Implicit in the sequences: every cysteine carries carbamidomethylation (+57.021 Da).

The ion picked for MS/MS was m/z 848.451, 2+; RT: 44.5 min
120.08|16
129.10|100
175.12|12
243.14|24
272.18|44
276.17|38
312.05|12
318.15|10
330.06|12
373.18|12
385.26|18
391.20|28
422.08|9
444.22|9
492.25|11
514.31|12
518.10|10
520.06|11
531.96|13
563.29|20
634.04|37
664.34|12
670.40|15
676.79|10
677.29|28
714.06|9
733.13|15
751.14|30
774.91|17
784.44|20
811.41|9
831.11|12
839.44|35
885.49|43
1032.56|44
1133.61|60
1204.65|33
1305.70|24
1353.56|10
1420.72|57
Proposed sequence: FKDTATFTNGVEIPR
ID confidence: 99%
Elemental formula: C76H118N20O24
Explained intensity: 63%
Bond coverage: 13 of 14
Observed mass: 1694.887 Da
Ions assigned: 1133.61 is y10+; 1420.72 is y13+; 272.18 is y2+; 1032.56 is y9+; 885.49 is y8+; 276.17 is b2+; 839.44 is precursor-H2O++; 1204.65 is y11+; 391.20 is b3+; 1305.70 is y12+; 243.14 is EI internal; 563.29 is b5+; 784.44 is y7+; 385.26 is y3+; 774.91 is y14++; 120.08 is immonium F; 670.40 is y6+; 664.34 is b6+; 175.12 is y1+; 514.31 is y4+; 492.25 is b4+; 811.41 is b7+

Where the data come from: Experimental condition: material: bacterial cells; medium: meat simulation medium; time: exponential growth phase. Protease: trypsin. Instrument and fragmentation method: Q Exactive HF-X, HCD.